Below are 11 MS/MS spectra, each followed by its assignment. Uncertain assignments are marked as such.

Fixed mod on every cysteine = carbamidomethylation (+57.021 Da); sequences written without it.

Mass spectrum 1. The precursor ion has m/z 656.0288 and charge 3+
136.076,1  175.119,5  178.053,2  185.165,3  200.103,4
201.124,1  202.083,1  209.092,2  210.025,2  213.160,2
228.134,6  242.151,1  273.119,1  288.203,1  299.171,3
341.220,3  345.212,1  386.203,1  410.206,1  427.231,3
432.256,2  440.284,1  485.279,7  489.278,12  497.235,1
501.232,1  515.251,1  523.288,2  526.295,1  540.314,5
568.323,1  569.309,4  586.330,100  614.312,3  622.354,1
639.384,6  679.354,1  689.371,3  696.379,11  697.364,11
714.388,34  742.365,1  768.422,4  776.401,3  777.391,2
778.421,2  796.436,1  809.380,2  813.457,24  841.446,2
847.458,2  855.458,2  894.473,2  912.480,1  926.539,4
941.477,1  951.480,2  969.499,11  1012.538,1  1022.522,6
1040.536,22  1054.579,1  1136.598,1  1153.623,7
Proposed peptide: RRVLAGDSGVAAGQSISPPK
Reliability: low
Interpreted peaks:
136.076,1[n/a]  175.119,5[n/a]  178.053,2[n/a]  185.165,3[n/a]  200.103,4[n/a]
201.124,1[n/a]  202.083,1[n/a]  209.092,2[n/a]  210.025,2[n/a]  213.160,2[n/a]
228.134,6[n/a]  242.151,1[n/a]  273.119,1[n/a]  288.203,1[n/a]  299.171,3[n/a]
341.220,3[y3]  345.212,1[n/a]  386.203,1[n/a]  410.206,1[n/a]  427.231,3[n/a]
432.256,2[n/a]  440.284,1[n/a]  485.279,7[n/a]  489.278,12[n/a]  497.235,1[n/a]
501.232,1[n/a]  515.251,1[n/a]  523.288,2[n/a]  526.295,1[n/a]  540.314,5[n/a]
568.323,1[b12-H2O^2]  569.309,4[n/a]  586.330,100[n/a]  614.312,3[n/a]  622.354,1[n/a]
639.384,6[n/a]  679.354,1[n/a]  689.371,3[n/a]  696.379,11[n/a]  697.364,11[n/a]
714.388,34[n/a]  742.365,1[n/a]  768.422,4[n/a]  776.401,3[n/a]  777.391,2[n/a]
778.421,2[n/a]  796.436,1[y8-NH3]  809.380,2[n/a]  813.457,24[y8]  841.446,2[n/a]
847.458,2[n/a]  855.458,2[n/a]  894.473,2[b9-H2O]  912.480,1[n/a]  926.539,4[n/a]
941.477,1[n/a]  951.480,2[n/a]  969.499,11[n/a]  1012.538,1[n/a]  1022.522,6[n/a]
1040.536,22[n/a]  1054.579,1[y11]  1136.598,1[b12-NH3]  1153.623,7[b12]

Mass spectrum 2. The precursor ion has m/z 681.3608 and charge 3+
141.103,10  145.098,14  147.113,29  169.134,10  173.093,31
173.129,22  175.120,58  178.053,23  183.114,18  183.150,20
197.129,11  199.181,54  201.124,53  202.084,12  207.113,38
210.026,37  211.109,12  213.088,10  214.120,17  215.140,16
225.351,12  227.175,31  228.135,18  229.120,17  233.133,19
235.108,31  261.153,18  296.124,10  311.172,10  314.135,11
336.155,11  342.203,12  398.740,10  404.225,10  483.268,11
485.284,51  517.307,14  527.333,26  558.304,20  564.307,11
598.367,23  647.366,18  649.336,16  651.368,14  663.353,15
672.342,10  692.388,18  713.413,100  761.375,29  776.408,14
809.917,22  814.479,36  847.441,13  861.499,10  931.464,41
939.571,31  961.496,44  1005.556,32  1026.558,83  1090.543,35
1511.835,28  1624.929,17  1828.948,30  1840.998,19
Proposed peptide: VNPIGSVASASKPSMVAANNK
Reliability: fairly high
Modified residues: none
Formula: C86H148N26O29S
Calculated monoisotopic mass: 2041.0626 Da
Bonds covered: 6 of 20
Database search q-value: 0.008
Interpreted peaks:
141.103,10[n/a]  145.098,14[n/a]  147.113,29[y1]  169.134,10[n/a]  173.093,31[n/a]
173.129,22[n/a]  175.120,58[n/a]  178.053,23[n/a]  183.114,18[n/a]  183.150,20[n/a]
197.129,11[n/a]  199.181,54[n/a]  201.124,53[n/a]  202.084,12[n/a]  207.113,38[n/a]
210.026,37[n/a]  211.109,12[n/a]  213.088,10[n/a]  214.120,17[b2]  215.140,16[n/a]
225.351,12[n/a]  227.175,31[n/a]  228.135,18[n/a]  229.120,17[n/a]  233.133,19[n/a]
235.108,31[n/a]  261.153,18[y2]  296.124,10[n/a]  311.172,10[b3]  314.135,11[n/a]
336.155,11[n/a]  342.203,12[n/a]  398.740,10[n/a]  404.225,10[n/a]  483.268,11[n/a]
485.284,51[n/a]  517.307,14[n/a]  527.333,26[n/a]  558.304,20[n/a]  564.307,11[n/a]
598.367,23[n/a]  647.366,18[n/a]  649.336,16[n/a]  651.368,14[n/a]  663.353,15[n/a]
672.342,10[n/a]  692.388,18[n/a]  713.413,100[n/a]  761.375,29[n/a]  776.408,14[n/a]
809.917,22[y17^2]  814.479,36[n/a]  847.441,13[n/a]  861.499,10[n/a]  931.464,41[y9]
939.571,31[n/a]  961.496,44[n/a]  1005.556,32[n/a]  1026.558,83[n/a]  1090.543,35[n/a]
1511.835,28[n/a]  1624.929,17[n/a]  1828.948,30[y19]  1840.998,19[n/a]

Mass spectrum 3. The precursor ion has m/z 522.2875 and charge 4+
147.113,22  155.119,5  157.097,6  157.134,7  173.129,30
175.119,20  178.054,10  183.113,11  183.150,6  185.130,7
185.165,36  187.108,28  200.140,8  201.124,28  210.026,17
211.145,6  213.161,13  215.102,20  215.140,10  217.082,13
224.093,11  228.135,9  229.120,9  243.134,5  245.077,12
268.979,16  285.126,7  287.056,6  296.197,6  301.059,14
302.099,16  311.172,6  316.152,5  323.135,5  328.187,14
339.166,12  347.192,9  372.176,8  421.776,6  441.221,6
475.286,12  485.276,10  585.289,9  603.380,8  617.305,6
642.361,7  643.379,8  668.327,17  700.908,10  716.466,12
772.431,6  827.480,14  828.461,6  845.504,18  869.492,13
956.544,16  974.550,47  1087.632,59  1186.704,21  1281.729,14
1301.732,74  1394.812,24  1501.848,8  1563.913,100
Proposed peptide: VLDEGATVDVIEELKKAEK
Reliability: high
Modified residues: none
Formula: C91H156N22O33
Calculated monoisotopic mass: 2085.1205 Da
Bonds covered: 14 of 18
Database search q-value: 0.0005
Interpreted peaks:
147.113,22[y1]  155.119,5[n/a]  157.097,6[n/a]  157.134,7[n/a]  173.129,30[internal TV-CO]
175.119,20[n/a]  178.054,10[n/a]  183.113,11[internal TV-H2O]  183.150,6[n/a]  185.130,7[n/a]
185.165,36[a2]  187.108,28[internal VD-CO]  200.140,8[internal KA]  201.124,28[internal TV]  210.026,17[n/a]
211.145,6[n/a]  213.161,13[b2]  215.102,20[internal VD]  215.140,10[internal IE-CO]  217.082,13[internal DE-CO]
224.093,11[n/a]  228.135,9[n/a]  229.120,9[internal LD]  243.134,5[internal IE]  245.077,12[internal DE]
268.979,16[n/a]  285.126,7[n/a]  287.056,6[n/a]  296.197,6[n/a]  301.059,14[n/a]
302.099,16[internal DEG]  311.172,6[n/a]  316.152,5[internal TVD]  323.135,5[n/a]  328.187,14[b3]
339.166,12[n/a]  347.192,9[y3]  372.176,8[internal IEE]  421.776,6[n/a]  441.221,6[n/a]
475.286,12[y4]  485.276,10[n/a]  585.289,9[b6]  603.380,8[y5]  617.305,6[n/a]
642.361,7[y11-H2O^2]  643.379,8[n/a]  668.327,17[b7-H2O]  700.908,10[y12^2]  716.466,12[y6]
772.431,6[n/a]  827.480,14[n/a]  828.461,6[n/a]  845.504,18[y7]  869.492,13[n/a]
956.544,16[y8-H2O]  974.550,47[y8]  1087.632,59[y9]  1186.704,21[y10]  1281.729,14[n/a]
1301.732,74[y11]  1394.812,24[n/a]  1501.848,8[y13]  1563.913,100[n/a]

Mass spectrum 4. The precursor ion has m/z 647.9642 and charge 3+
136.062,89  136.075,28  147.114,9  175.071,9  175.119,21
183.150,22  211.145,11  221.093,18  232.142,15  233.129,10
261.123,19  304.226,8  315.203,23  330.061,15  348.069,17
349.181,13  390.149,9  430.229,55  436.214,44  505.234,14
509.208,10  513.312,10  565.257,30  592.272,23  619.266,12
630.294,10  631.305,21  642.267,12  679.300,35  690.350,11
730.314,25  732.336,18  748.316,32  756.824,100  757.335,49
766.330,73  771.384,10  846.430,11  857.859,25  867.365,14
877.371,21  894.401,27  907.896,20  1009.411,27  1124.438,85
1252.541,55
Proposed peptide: KVSDPYKDDQSNESSSR
Reliability: high
Modified residues: none
Formula: C78H124N24O34
Calculated monoisotopic mass: 1940.8712 Da
Bonds covered: 13 of 16
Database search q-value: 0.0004
Interpreted peaks:
136.062,89[n/a]  136.075,28[immonium Y]  147.114,9[n/a]  175.071,9[internal SS]  175.119,21[y1]
183.150,22[n/a]  211.145,11[b2-NH3]  221.093,18[n/a]  232.142,15[n/a]  233.129,10[internal PY-CO]
261.123,19[internal PY]  304.226,8[n/a]  315.203,23[b3]  330.061,15[n/a]  348.069,17[n/a]
349.181,13[y3]  390.149,9[n/a]  430.229,55[b4]  436.214,44[y4]  505.234,14[n/a]
509.208,10[n/a]  513.312,10[n/a]  565.257,30[y5]  592.272,23[n/a]  619.266,12[n/a]
630.294,10[n/a]  631.305,21[n/a]  642.267,12[n/a]  679.300,35[y6]  690.350,11[b6]
730.314,25[n/a]  732.336,18[n/a]  748.316,32[y7-H2O]  756.824,100[y13^2]  757.335,49[n/a]
766.330,73[y7]  771.384,10[n/a]  846.430,11[n/a]  857.859,25[y15^2]  867.365,14[n/a]
877.371,21[y8-NH3]  894.401,27[y8]  907.896,20[n/a]  1009.411,27[y9]  1124.438,85[y10]
1252.541,55[y11]

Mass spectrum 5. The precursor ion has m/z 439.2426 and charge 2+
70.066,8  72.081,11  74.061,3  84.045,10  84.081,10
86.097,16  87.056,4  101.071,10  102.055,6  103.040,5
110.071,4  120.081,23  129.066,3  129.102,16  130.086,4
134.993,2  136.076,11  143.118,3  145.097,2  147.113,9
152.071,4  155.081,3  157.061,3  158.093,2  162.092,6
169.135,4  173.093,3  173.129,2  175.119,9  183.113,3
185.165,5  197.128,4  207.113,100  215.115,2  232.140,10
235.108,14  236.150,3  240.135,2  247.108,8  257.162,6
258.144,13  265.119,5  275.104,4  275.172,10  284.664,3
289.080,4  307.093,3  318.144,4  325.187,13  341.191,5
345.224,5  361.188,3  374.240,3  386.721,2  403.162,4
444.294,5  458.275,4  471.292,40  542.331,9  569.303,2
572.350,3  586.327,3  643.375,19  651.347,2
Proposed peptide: SFTAPVQK
Reliability: high
Modified residues: none
Formula: C40H64N10O12
Calculated monoisotopic mass: 876.4705 Da
Bonds covered: 6 of 7
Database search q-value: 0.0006
Interpreted peaks:
70.066,8[immonium P]  72.081,11[immonium V]  74.061,3[immonium T]  84.045,10[immonium Q-NH3]  84.081,10[immonium K-NH3]
86.097,16[n/a]  87.056,4[n/a]  101.071,10[immonium Q]  102.055,6[n/a]  103.040,5[n/a]
110.071,4[n/a]  120.081,23[immonium F]  129.066,3[n/a]  129.102,16[y1-H2O]  130.086,4[y1-NH3]
134.993,2[n/a]  136.076,11[n/a]  143.118,3[n/a]  145.097,2[internal TA-CO]  147.113,9[y1]
152.071,4[n/a]  155.081,3[internal TA-H2O]  157.061,3[n/a]  158.093,2[n/a]  162.092,6[n/a]
169.135,4[internal PV-CO]  173.093,3[internal TA]  173.129,2[n/a]  175.119,9[n/a]  183.113,3[n/a]
185.165,5[n/a]  197.128,4[internal PV]  207.113,100[a2]  215.115,2[n/a]  232.140,10[n/a]
235.108,14[b2]  236.150,3[y4^2]  240.135,2[n/a]  247.108,8[n/a]  257.162,6[y2-H2O]
258.144,13[y2-NH3]  265.119,5[n/a]  275.104,4[n/a]  275.172,10[y2]  284.664,3[n/a]
289.080,4[n/a]  307.093,3[n/a]  318.144,4[b3-H2O]  325.187,13[internal PVQ]  341.191,5[n/a]
345.224,5[n/a]  361.188,3[n/a]  374.240,3[y3]  386.721,2[y7-H2O^2]  403.162,4[n/a]
444.294,5[n/a]  458.275,4[n/a]  471.292,40[y4]  542.331,9[y5]  569.303,2[n/a]
572.350,3[n/a]  586.327,3[n/a]  643.375,19[y6]  651.347,2[n/a]

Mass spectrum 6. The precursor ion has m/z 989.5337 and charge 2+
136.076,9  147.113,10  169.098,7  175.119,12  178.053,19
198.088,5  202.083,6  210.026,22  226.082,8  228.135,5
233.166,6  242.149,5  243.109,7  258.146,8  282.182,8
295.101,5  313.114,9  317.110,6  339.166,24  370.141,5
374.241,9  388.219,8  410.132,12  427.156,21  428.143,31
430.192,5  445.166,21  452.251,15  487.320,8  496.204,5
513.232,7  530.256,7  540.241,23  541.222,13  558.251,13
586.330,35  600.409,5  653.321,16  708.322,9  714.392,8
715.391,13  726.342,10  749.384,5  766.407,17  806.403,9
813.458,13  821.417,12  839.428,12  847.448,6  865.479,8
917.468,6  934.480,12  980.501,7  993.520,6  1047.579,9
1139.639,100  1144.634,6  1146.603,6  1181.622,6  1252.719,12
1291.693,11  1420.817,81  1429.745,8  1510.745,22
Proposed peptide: QNSDLPALPQNAELIVQK
Reliability: high
Modified residues: none
Formula: C86H144N24O29
Calculated monoisotopic mass: 1977.0531 Da
Bonds covered: 9 of 17
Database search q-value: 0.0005
Interpreted peaks:
136.076,9[n/a]  147.113,10[y1]  169.098,7[internal PA]  175.119,12[n/a]  178.053,19[n/a]
198.088,5[n/a]  202.083,6[internal NS]  210.026,22[n/a]  226.082,8[b2-NH3]  228.135,5[internal VQ]
233.166,6[n/a]  242.149,5[n/a]  243.109,7[b2]  258.146,8[y2-NH3]  282.182,8[internal LPA]
295.101,5[n/a]  313.114,9[b3-NH3]  317.110,6[internal NSD]  339.166,24[n/a]  370.141,5[n/a]
374.241,9[y3]  388.219,8[n/a]  410.132,12[n/a]  427.156,21[b4-H2O]  428.143,31[b4-NH3]
430.192,5[internal NSDL]  445.166,21[b4]  452.251,15[n/a]  487.320,8[y4]  496.204,5[n/a]
513.232,7[n/a]  530.256,7[a5]  540.241,23[b5-H2O]  541.222,13[b5-NH3]  558.251,13[b5]
586.330,35[n/a]  600.409,5[y5]  653.321,16[internal PQNAEL]  708.322,9[b7-H2O]  714.392,8[n/a]
715.391,13[n/a]  726.342,10[b7]  749.384,5[n/a]  766.407,17[n/a]  806.403,9[n/a]
813.458,13[n/a]  821.417,12[b8-H2O]  839.428,12[b8]  847.448,6[n/a]  865.479,8[n/a]
917.468,6[n/a]  934.480,12[n/a]  980.501,7[n/a]  993.520,6[n/a]  1047.579,9[n/a]
1139.639,100[y10]  1144.634,6[n/a]  1146.603,6[n/a]  1181.622,6[n/a]  1252.719,12[y11]
1291.693,11[n/a]  1420.817,81[y13]  1429.745,8[n/a]  1510.745,22[n/a]

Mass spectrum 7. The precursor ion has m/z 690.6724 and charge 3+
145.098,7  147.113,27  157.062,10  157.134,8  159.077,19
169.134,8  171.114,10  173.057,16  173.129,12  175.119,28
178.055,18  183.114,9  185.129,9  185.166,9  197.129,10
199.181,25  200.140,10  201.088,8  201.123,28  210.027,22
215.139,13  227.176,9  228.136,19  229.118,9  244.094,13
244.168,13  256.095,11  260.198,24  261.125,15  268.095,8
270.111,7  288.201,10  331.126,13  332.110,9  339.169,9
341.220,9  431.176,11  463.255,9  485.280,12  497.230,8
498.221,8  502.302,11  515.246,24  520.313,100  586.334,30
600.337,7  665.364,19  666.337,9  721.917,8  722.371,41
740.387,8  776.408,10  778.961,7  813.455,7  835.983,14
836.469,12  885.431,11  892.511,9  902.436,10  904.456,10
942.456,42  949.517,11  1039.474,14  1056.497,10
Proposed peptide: SAENLIASDLNGYSDPYLK
Reliability: high
Modified residues: none
Formula: C91H140N22O33
Calculated monoisotopic mass: 2068.9953 Da
Bonds covered: 9 of 18
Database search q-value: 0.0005
Interpreted peaks:
145.098,7[n/a]  147.113,27[y1]  157.062,10[n/a]  157.134,8[n/a]  159.077,19[b2]
169.134,8[n/a]  171.114,10[n/a]  173.057,16[n/a]  173.129,12[n/a]  175.119,28[n/a]
178.055,18[n/a]  183.114,9[n/a]  185.129,9[n/a]  185.166,9[n/a]  197.129,10[n/a]
199.181,25[n/a]  200.140,10[n/a]  201.088,8[n/a]  201.123,28[n/a]  210.027,22[n/a]
215.139,13[n/a]  227.176,9[n/a]  228.136,19[n/a]  229.118,9[n/a]  244.094,13[n/a]
244.168,13[n/a]  256.095,11[n/a]  260.198,24[y2]  261.125,15[n/a]  268.095,8[n/a]
270.111,7[b3-H2O]  288.201,10[n/a]  331.126,13[n/a]  332.110,9[n/a]  339.169,9[n/a]
341.220,9[internal NLI]  431.176,11[n/a]  463.255,9[n/a]  485.280,12[n/a]  497.230,8[b5-H2O]
498.221,8[b5-NH3]  502.302,11[y4-H2O]  515.246,24[b5]  520.313,100[y4]  586.334,30[n/a]
600.337,7[n/a]  665.364,19[n/a]  666.337,9[n/a]  721.917,8[n/a]  722.371,41[y6]
740.387,8[n/a]  776.408,10[n/a]  778.961,7[n/a]  813.455,7[n/a]  835.983,14[n/a]
836.469,12[n/a]  885.431,11[y7]  892.511,9[n/a]  902.436,10[n/a]  904.456,10[n/a]
942.456,42[y8]  949.517,11[n/a]  1039.474,14[y9-NH3]  1056.497,10[y9]

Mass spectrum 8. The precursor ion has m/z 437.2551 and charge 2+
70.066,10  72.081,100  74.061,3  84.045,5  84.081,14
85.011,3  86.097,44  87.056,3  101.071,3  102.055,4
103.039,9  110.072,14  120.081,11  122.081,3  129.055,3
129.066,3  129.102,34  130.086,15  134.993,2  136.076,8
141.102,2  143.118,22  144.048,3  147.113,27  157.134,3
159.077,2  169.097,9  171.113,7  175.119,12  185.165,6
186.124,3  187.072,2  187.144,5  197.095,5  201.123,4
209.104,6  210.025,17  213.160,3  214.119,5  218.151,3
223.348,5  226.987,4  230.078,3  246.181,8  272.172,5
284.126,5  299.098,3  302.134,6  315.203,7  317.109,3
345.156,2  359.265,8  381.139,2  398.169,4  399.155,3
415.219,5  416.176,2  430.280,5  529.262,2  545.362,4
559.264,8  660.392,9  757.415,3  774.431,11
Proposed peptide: VNDSVLVK
Reliability: high
Modified residues: none
Formula: C38H68N10O13
Calculated monoisotopic mass: 872.4967 Da
Bonds covered: 7 of 7
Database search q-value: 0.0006
Interpreted peaks:
70.066,10[n/a]  72.081,100[immonium V]  74.061,3[n/a]  84.045,5[n/a]  84.081,14[immonium K-NH3]
85.011,3[n/a]  86.097,44[immonium L/I]  87.056,3[immonium N]  101.071,3[n/a]  102.055,4[n/a]
103.039,9[n/a]  110.072,14[n/a]  120.081,11[n/a]  122.081,3[n/a]  129.055,3[n/a]
129.066,3[n/a]  129.102,34[y1-H2O]  130.086,15[y1-NH3]  134.993,2[n/a]  136.076,8[n/a]
141.102,2[n/a]  143.118,22[n/a]  144.048,3[n/a]  147.113,27[y1]  157.134,3[n/a]
159.077,2[n/a]  169.097,9[n/a]  171.113,7[n/a]  175.119,12[n/a]  185.165,6[internal VL-CO]
186.124,3[a2]  187.072,2[n/a]  187.144,5[n/a]  197.095,5[b2-NH3]  201.123,4[n/a]
209.104,6[n/a]  210.025,17[n/a]  213.160,3[internal VL]  214.119,5[b2]  218.151,3[n/a]
223.348,5[n/a]  226.987,4[n/a]  230.078,3[internal ND]  246.181,8[y2]  272.172,5[n/a]
284.126,5[internal DSV-H2O]  299.098,3[internal NDS-H2O]  302.134,6[internal DSV]  315.203,7[n/a]  317.109,3[internal NDS]
345.156,2[n/a]  359.265,8[y3]  381.139,2[n/a]  398.169,4[b4-H2O]  399.155,3[b4-NH3]
415.219,5[internal DSVL]  416.176,2[b4]  430.280,5[n/a]  529.262,2[n/a]  545.362,4[y5]
559.264,8[n/a]  660.392,9[y6]  757.415,3[n/a]  774.431,11[y7]

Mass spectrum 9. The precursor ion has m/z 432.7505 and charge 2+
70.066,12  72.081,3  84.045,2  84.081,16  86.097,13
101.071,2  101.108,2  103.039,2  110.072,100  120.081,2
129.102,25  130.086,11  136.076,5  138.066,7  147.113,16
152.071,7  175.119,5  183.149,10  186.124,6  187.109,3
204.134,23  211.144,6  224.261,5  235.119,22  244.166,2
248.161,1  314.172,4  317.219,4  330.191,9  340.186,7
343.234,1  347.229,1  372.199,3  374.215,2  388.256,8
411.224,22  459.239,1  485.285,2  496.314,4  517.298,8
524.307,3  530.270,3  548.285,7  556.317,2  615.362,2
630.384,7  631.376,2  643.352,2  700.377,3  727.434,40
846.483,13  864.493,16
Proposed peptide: HPLEALGK
Reliability: high
Modified residues: none
Formula: C39H65N11O11
Calculated monoisotopic mass: 863.4865 Da
Bonds covered: 7 of 7
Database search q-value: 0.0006
Interpreted peaks:
70.066,12[immonium P]  72.081,3[n/a]  84.045,2[immonium E-H2O]  84.081,16[immonium K-NH3]  86.097,13[immonium L/I]
101.071,2[n/a]  101.108,2[immonium K]  103.039,2[n/a]  110.072,100[immonium H]  120.081,2[n/a]
129.102,25[y1-H2O]  130.086,11[y1-NH3]  136.076,5[n/a]  138.066,7[n/a]  147.113,16[y1]
152.071,7[n/a]  175.119,5[n/a]  183.149,10[internal PL-CO]  186.124,6[y2-H2O]  187.109,3[y2-NH3]
204.134,23[y2]  211.144,6[internal PL]  224.261,5[n/a]  235.119,22[b2]  244.166,2[n/a]
248.161,1[n/a]  314.172,4[internal LEA]  317.219,4[y3]  330.191,9[b3-H2O]  340.186,7[internal PLE]
343.234,1[n/a]  347.229,1[n/a]  372.199,3[n/a]  374.215,2[n/a]  388.256,8[y4]
411.224,22[internal PLEA]  459.239,1[b4-H2O]  485.285,2[n/a]  496.314,4[n/a]  517.298,8[y5]
524.307,3[internal PLEAL]  530.270,3[b5-H2O]  548.285,7[b5]  556.317,2[n/a]  615.362,2[n/a]
630.384,7[y6]  631.376,2[n/a]  643.352,2[b6-H2O]  700.377,3[b7-H2O]  727.434,40[y7]
846.483,13[n/a]  864.493,16[parent]

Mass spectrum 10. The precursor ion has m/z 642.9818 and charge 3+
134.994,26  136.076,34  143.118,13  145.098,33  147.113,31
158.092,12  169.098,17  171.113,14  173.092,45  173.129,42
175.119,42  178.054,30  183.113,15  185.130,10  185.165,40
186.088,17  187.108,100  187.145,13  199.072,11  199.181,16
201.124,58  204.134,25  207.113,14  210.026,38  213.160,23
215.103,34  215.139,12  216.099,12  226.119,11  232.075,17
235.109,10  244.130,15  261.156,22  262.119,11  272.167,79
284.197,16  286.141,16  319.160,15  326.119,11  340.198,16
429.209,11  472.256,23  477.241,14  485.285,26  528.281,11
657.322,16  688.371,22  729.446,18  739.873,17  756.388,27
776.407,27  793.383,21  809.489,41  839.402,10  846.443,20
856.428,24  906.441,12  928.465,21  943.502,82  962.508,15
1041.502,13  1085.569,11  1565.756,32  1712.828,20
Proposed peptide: DVFSSVDSQSSKDLIDGK
Reliability: fairly high
Modified residues: none
Formula: C81H131N21O33
Calculated monoisotopic mass: 1925.9218 Da
Bonds covered: 8 of 17
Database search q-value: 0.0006
Interpreted peaks:
134.994,26[n/a]  136.076,34[n/a]  143.118,13[n/a]  145.098,33[n/a]  147.113,31[y1]
158.092,12[n/a]  169.098,17[n/a]  171.113,14[n/a]  173.092,45[n/a]  173.129,42[n/a]
175.119,42[n/a]  178.054,30[n/a]  183.113,15[n/a]  185.130,10[n/a]  185.165,40[n/a]
186.088,17[n/a]  187.108,100[a2]  187.145,13[n/a]  199.072,11[n/a]  199.181,16[n/a]
201.124,58[n/a]  204.134,25[y2]  207.113,14[n/a]  210.026,38[n/a]  213.160,23[n/a]
215.103,34[b2]  215.139,12[n/a]  216.099,12[n/a]  226.119,11[n/a]  232.075,17[n/a]
235.109,10[n/a]  244.130,15[n/a]  261.156,22[n/a]  262.119,11[n/a]  272.167,79[n/a]
284.197,16[n/a]  286.141,16[n/a]  319.160,15[y3]  326.119,11[n/a]  340.198,16[n/a]
429.209,11[n/a]  472.256,23[n/a]  477.241,14[n/a]  485.285,26[n/a]  528.281,11[n/a]
657.322,16[n/a]  688.371,22[n/a]  729.446,18[n/a]  739.873,17[y14^2]  756.388,27[n/a]
776.407,27[n/a]  793.383,21[n/a]  809.489,41[n/a]  839.402,10[n/a]  846.443,20[n/a]
856.428,24[n/a]  906.441,12[y17^2]  928.465,21[n/a]  943.502,82[n/a]  962.508,15[y9]
1041.502,13[n/a]  1085.569,11[n/a]  1565.756,32[y15]  1712.828,20[y16]

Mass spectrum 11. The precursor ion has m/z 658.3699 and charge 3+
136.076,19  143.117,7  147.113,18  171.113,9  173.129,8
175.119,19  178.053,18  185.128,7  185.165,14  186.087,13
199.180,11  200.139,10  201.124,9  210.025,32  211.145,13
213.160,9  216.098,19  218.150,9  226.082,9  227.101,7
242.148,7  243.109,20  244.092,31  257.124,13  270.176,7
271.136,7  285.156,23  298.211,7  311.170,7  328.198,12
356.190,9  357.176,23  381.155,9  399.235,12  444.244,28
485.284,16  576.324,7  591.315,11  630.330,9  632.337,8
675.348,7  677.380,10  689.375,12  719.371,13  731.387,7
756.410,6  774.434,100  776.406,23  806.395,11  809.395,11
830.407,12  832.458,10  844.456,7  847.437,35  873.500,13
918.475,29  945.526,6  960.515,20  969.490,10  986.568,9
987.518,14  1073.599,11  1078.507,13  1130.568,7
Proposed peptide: AGNIISSDKTIVPTSIQTK
Reliability: fairly high
Modified residues: none
Formula: C85H149N23O30
Calculated monoisotopic mass: 1972.0841 Da
Bonds covered: 8 of 18
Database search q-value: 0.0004
Interpreted peaks:
136.076,19[n/a]  143.117,7[n/a]  147.113,18[y1]  171.113,9[n/a]  173.129,8[n/a]
175.119,19[n/a]  178.053,18[n/a]  185.128,7[n/a]  185.165,14[n/a]  186.087,13[n/a]
199.180,11[n/a]  200.139,10[n/a]  201.124,9[n/a]  210.025,32[n/a]  211.145,13[n/a]
213.160,9[n/a]  216.098,19[n/a]  218.150,9[n/a]  226.082,9[b3-NH3]  227.101,7[n/a]
242.148,7[n/a]  243.109,20[b3]  244.092,31[n/a]  257.124,13[n/a]  270.176,7[n/a]
271.136,7[n/a]  285.156,23[internal GNI]  298.211,7[n/a]  311.170,7[n/a]  328.198,12[a4]
356.190,9[b4]  357.176,23[n/a]  381.155,9[n/a]  399.235,12[n/a]  444.244,28[n/a]
485.284,16[y9-NH3^2]  576.324,7[y5]  591.315,11[n/a]  630.330,9[n/a]  632.337,8[n/a]
675.348,7[n/a]  677.380,10[y6]  689.375,12[n/a]  719.371,13[n/a]  731.387,7[n/a]
756.410,6[n/a]  774.434,100[y7]  776.406,23[n/a]  806.395,11[n/a]  809.395,11[n/a]
830.407,12[n/a]  832.458,10[n/a]  844.456,7[n/a]  847.437,35[n/a]  873.500,13[y8]
918.475,29[n/a]  945.526,6[n/a]  960.515,20[n/a]  969.490,10[b10-H2O]  986.568,9[n/a]
987.518,14[b10]  1073.599,11[n/a]  1078.507,13[n/a]  1130.568,7[n/a]

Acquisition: Species listed for the study: Chlamydomonas reinhardtii and Saccharomyces cerevisiae. enzyme=trypsin. Spectra from Q Exactive HF. Where isotope peaks gave a fragment's charge, it was converted to its singly charged m/z.